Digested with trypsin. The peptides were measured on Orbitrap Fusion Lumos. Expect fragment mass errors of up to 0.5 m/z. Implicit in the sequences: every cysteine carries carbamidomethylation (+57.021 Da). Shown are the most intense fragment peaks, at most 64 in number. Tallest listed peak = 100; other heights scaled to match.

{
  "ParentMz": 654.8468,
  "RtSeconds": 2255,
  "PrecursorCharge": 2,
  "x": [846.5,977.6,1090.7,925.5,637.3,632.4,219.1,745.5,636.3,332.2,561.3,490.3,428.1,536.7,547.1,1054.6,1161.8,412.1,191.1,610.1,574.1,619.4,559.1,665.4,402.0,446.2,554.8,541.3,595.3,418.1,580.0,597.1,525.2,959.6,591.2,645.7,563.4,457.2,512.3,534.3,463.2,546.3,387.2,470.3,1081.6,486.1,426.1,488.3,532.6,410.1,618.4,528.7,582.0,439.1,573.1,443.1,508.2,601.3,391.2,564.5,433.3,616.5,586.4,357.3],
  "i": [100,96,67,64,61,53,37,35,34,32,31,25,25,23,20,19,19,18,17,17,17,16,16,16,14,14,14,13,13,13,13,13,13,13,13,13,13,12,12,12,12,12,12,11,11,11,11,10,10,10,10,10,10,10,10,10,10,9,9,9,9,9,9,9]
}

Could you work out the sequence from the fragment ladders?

Precursor m/z = 654.8468, charge = 2+, neutral mass = 1307.679 Da.

In the y series, reading runs from the C-terminus and begins at water plus a proton (19.018):
y? 391.2: +372.2 = maybe W + W
y? 490.3: +99.1 = V
y? 561.3: +71.0 = A
y? 632.4: +71.1 = A
y? 745.5: +113.1 = L/I
y? 846.5: +101.0 = T
y? 977.6: +131.1 = M
y? 1090.7: +113.1 = L/I
y? 1161.8: +71.1 = A
From the final y ion to the whole peptide (MH+): 146.9 = F

Beginning at a proton (1.007), read the b ions from the N-terminus:
b2 219.1: +218.1 = a gap that fits A + F, or A + M(+15.99), or M + S (order open)
b3 332.2: +113.1 = L/I
b4 463.2: +131.0 = M

So far the sequence reads FALMTLAAV<372.2>, with masses in place of the unread parts. L = Leu or Ile.

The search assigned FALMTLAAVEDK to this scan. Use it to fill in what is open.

- EDK: calculated 372.164, observed 372.2
The peptide's calculated mass is 1307.680 Da.

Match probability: 0.99
Peak annotations:
391.2  y3
490.3  y4
561.3  y5
632.4  y6
745.5  y7
846.5  y8
977.6  y9
1090.7  y10
1161.8  y11
219.1  b2
332.2  b3
463.2  b4
546.3  b5-H2O
191.1  a2